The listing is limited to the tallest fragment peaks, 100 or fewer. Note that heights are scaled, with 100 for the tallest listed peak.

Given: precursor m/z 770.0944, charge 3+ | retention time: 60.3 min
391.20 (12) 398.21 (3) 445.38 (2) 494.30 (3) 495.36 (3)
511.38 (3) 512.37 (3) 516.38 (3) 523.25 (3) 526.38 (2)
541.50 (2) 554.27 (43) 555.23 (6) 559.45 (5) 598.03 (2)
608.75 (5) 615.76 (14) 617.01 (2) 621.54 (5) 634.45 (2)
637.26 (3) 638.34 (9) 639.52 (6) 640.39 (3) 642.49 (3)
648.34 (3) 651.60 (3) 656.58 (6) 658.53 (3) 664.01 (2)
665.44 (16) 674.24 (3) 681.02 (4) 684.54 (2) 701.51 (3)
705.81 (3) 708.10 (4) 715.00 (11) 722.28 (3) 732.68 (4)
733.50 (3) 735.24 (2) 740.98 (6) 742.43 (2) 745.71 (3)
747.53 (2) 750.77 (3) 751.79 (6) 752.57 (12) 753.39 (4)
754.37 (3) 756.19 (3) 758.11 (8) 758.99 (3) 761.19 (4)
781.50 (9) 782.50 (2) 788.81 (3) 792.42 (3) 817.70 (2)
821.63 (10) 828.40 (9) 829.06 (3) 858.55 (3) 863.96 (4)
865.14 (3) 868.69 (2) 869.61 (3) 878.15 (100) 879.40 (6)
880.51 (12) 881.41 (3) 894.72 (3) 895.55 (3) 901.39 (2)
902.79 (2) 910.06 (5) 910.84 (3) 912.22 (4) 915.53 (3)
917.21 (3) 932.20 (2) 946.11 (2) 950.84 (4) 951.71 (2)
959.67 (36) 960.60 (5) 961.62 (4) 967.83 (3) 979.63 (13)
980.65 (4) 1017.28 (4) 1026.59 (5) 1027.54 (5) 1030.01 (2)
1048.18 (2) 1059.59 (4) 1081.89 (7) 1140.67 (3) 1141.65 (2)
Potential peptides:
1. INEHGIQPIDLVVVNLYPFK (prob. 99%)
Modifications: none
Chemical formula: C109H170N26O29
Calculated monoisotopic mass: 2307.2627 Da
Bond coverage: 9 of 19
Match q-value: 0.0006
Protein match: Bifunctional purine biosynthesis protein PurH (purH, P12048)
Location: 88-107
Species: Bacillus subtilis
Peptide ends: one end was not made by the enzyme
Order not shown by the fragments: I1-H4, G5-Q7, P8-L11, P18-K20
Fragment assignments:
391.20,y3
554.27,y4
781.50,y6
880.51,y7
979.63,y8
494.30,b4
792.42,b7
615.76,b11++
665.44,b12++
715.00,b13++
821.63,b15++
878.15,b16++
959.67,b17++
555.23,y4 isotope
782.50,y6 isotope
881.41,y7 isotope
980.65,y8 isotope

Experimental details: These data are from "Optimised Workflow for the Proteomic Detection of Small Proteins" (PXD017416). Species: Bacillus subtilis subsp. subtilis str. 168. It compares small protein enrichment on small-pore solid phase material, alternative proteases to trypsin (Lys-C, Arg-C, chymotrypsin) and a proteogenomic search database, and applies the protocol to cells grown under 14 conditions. Sample conditions: strain: 168 trp+; material: cells (intracellular proteins); extract: Lys-C digest; method: LTQ Orbitrap Elite, CID. Digestion of the proteins employed trypsin. Fragmentation: CID. The fragment scans are low resolution (about ±0.5 m/z).